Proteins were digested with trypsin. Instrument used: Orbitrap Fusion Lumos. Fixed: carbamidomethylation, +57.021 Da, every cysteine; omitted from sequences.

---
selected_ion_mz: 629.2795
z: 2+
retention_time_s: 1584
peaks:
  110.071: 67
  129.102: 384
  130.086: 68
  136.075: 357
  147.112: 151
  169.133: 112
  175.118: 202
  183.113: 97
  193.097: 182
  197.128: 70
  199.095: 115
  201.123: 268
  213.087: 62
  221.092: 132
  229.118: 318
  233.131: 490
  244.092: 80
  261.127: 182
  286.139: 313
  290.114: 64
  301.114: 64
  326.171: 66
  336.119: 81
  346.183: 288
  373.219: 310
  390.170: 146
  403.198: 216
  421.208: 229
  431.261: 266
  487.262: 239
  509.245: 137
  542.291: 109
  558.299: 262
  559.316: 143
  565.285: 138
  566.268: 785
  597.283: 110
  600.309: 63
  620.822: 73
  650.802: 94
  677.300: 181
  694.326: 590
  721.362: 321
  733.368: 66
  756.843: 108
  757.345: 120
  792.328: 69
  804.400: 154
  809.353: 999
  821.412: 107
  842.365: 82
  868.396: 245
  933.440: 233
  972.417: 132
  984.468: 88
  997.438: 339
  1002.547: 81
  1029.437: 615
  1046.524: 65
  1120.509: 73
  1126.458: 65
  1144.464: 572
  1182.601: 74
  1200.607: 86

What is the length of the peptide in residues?
It has 10 residues.

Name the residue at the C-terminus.
Arginine (R).

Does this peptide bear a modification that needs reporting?
Yes, namely oxidation on M1 and oxidation on M4.

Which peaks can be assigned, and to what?
233.131 a2, 136.075 immonium Y, 997.438 y8, 721.362 y6, 373.219 y3, 558.299 y5, 868.396 y7, 487.262 y4, 933.440 y8-CH4SO, 175.118 y1, 261.127 b2, 804.400 y7-CH4SO, 390.170 b3, 597.283 prec-CH4SO^2, 197.128 b2-CH4SO, 326.171 b3-CH4SO, 1046.524 y9-CH4SO

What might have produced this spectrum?
M(ox)LEM(ox)YANPTR (0.90)